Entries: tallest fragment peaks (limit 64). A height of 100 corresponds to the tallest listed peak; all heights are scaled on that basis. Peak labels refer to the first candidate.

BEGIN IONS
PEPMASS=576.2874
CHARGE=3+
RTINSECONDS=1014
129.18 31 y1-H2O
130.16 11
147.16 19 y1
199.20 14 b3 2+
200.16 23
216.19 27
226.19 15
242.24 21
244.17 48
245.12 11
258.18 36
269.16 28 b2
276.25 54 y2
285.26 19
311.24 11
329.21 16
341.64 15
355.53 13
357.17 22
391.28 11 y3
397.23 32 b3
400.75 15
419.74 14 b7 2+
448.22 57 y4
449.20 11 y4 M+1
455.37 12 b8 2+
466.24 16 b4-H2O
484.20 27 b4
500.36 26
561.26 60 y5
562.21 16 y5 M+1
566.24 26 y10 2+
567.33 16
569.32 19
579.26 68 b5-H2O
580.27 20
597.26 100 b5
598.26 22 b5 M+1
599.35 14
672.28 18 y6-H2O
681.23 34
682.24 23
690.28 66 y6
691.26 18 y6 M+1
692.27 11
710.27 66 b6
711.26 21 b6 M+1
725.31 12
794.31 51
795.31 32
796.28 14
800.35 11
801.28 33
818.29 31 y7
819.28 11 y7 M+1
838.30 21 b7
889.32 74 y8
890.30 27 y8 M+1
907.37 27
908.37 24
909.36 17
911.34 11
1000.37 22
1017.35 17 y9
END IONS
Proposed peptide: MHQSLIQAQELGDEK
Confidence: 0.99
PTMs: none
Chemical formula: C72H119N21O26S
Monoisotopic mass: 1725.8356 Da
Precursor mass error: +2.8 ppm
Cleavages seen: 13 of 14
Source protein: Inhibitor of growth protein (Dmel\CG7379, Q9VEF5)
Location: 79-93
Neutral mass: 1725.840 Da
Order taken from the database: M1-H2

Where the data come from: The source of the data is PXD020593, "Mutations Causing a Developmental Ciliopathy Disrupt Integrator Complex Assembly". Organisms in this study: Drosophila melanogaster and Homo sapiens. Recorded for this sample: strain: S2. enzyme=trypsin. Acquisition was done on Orbitrap Fusion. Fragment m/z values are accurate only to about 0.5.